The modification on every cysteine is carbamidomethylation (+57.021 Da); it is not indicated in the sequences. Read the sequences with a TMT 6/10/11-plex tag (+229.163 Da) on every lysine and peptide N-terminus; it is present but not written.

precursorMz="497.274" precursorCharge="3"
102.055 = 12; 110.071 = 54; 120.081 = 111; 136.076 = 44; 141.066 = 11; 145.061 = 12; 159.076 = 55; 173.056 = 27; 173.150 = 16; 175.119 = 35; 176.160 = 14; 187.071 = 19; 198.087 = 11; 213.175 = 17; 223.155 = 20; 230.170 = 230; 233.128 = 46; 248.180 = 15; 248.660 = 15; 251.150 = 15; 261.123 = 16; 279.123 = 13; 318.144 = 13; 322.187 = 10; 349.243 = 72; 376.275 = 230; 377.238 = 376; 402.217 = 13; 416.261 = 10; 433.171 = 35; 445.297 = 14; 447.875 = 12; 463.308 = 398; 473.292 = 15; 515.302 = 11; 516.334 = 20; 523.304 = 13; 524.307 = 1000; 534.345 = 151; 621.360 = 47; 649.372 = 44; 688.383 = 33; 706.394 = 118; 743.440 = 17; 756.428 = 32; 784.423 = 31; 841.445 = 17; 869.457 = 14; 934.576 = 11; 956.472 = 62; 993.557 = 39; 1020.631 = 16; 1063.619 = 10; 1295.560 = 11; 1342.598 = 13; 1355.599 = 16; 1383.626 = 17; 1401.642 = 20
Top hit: FFPYGDASK, probability 99%
Theoretical neutral mass: 1488.8019 Da | Matched intensity: 87% | Backbone bonds with an ion: 8 of 8 | Precursor neutral mass: 1488.800 Da
Annotated peaks: 120.08 is Imm-F | 136.08 is Imm-Y | 141.07 is int. AS-H2O | 145.06 is int. GD-CO | 159.08 is int. AS | 173.06 is int. GD | 187.07 is int. DA | 223.16 is y2-H2O 2+ | 230.17 is whole tag | 233.13 is int. PY-CO | 261.12 is int. PY | 318.14 is int. PYG | 349.24 is a1 | 376.28 is y1 | 377.24 is b1 | 433.17 is int. PYGD | 445.30 is y2-H2O | 463.31 is y2 | 516.33 is y3-H2O | 524.31 is b2 | 534.35 is y3 | 621.36 is b3 | 649.37 is y4 | 688.38 is y5-H2O | 706.39 is y5 | 756.43 is a4 | 784.42 is b4 | 841.45 is b5 | 869.46 is y6 | 956.47 is b6

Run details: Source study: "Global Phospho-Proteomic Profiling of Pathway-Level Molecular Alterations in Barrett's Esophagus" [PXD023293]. The sample was prepared from Homo sapiens. The digest was prepared with trypsin. Acquisition instrument: Q Exactive HF-X. Fragment m/z values are singly charged equivalents where a charge could be assigned, and as recorded otherwise.